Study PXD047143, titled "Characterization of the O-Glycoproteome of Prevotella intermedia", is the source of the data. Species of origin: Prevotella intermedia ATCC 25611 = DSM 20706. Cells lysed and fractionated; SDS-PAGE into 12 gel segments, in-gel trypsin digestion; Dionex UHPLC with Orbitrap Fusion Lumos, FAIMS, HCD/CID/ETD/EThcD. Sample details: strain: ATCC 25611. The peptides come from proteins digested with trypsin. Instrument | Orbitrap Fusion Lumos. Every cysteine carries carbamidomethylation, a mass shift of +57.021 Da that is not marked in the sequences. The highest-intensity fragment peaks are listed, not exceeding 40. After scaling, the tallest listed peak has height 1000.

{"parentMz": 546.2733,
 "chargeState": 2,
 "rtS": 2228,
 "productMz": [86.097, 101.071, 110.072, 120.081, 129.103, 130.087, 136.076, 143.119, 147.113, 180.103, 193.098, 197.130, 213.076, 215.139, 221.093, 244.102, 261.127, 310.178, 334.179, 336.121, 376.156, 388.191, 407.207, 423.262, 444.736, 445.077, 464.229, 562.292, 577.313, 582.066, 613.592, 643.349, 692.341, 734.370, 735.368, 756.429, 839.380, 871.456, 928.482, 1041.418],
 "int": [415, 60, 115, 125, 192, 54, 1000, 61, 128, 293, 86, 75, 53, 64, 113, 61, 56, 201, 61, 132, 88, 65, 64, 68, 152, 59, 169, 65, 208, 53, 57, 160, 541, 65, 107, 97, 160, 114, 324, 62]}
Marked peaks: 147.113 [y1+]; 310.178 [y2+]; 423.262 [y3+]; 643.349 [y5+]; 756.429 [y6+]; 871.456 [y7+]; 928.482 [y8+]; 221.093 [b2+]; 336.121 [b3+]; 129.103 [y1-H2O+]; 130.087 [y1-NH3+]; 193.098 [a2+]; 334.179 [internal LGY]; 86.097 [imm(L/I)]; 136.076 [imm(Y)]
Possible peptides:
* YGDLGYIYK: 99%
Formula: C53H74N10O15
Monoisotopic mass: 1090.5335 Da
Mass error: -1.3 ppm
Bond coverage: 7 of 8
Precursor neutral mass: 1090.532 Da
Order not shown by the fragments: G5-Y6